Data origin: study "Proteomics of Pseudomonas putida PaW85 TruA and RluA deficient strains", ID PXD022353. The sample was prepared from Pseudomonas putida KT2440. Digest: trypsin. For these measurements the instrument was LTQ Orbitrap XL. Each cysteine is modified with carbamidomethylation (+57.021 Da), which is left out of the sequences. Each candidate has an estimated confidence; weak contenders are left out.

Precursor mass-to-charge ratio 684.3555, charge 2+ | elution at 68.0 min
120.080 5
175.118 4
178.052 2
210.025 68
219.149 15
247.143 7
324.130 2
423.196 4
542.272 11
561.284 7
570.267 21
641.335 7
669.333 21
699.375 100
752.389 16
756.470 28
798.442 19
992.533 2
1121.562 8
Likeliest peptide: FVEGHVPAEQVR [90%]
Elemental formula: C61H94N18O18
Calculated mass: 1366.6993 Da
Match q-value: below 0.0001
Order not shown by the fragments: F1-V2, G4-H5, P7-V11
Peaks accounted for:
120.080 5 F immonium
175.118 4 y1
178.052 2 ?
210.025 68 ?
219.149 15 a2
247.143 7 b2
324.130 2 int. EGH
423.196 4 int. VEGH
542.272 11 a5
561.284 7 y10²⁺
570.267 21 b5
641.335 7 a6
669.333 21 b6
699.375 100 y6
752.389 16 ?
756.470 28 ?
798.442 19 y7
992.533 2 y9
1121.562 8 y10